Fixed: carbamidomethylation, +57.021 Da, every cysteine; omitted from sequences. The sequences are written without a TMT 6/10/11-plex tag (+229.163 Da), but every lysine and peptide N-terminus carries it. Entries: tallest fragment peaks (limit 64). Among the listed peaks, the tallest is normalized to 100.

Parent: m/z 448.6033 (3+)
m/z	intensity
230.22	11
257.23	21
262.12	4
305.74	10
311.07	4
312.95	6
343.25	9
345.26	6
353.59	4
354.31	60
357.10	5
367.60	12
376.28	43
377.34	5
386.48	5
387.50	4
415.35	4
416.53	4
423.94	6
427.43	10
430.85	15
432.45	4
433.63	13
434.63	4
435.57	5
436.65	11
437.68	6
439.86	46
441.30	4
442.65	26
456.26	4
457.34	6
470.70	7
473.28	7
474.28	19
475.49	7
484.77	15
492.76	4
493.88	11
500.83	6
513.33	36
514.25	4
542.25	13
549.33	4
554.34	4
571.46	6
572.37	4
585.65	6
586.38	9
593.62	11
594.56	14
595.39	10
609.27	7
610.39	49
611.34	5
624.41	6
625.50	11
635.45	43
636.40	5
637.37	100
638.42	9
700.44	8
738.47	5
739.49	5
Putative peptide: LMYPPHK (confidence 0.99)
Modified residues: only the fixed ones
Monoisotopic mass: 1342.7837 Da
Share of listed intensity explained: 52%
Backbone bonds with an ion: 6 of 6
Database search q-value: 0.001
From protein: Ski oncogene (SKI, P12755)
Location: 252-258
Species: Homo sapiens
Residues the ladder does not order: none
Peak assignments: 376.28 y1; 513.33 y2; 257.23 y2++; 610.39 y3; 305.74 y3++; 354.31 y4++; 343.25 b1; 474.28 b2; 637.37 b3; 367.60 b4++; 484.77 b6++; 456.26 b2-H2O; 442.65 p-H2O+++; 377.34 y1 13C; 514.25 y2 13C; 611.34 y3 13C; 638.42 b3 13C

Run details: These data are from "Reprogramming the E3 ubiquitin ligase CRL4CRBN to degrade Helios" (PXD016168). The biological material was derived from Homo sapiens. Experimental condition: run type: fraction series; strain: Jurkat; material: cells; health: T-cell acute lymphoblastic leukemia cell line; time: 4 hours; tmt channels: vehicle (DMSO) x3, ALV1 1 µM, ALV2 1 µM; fraction: 9. The digestion used trypsin. Acquired on Orbitrap Fusion Lumos with CID. Low-resolution MS/MS; allow 0.5 m/z on fragment masses.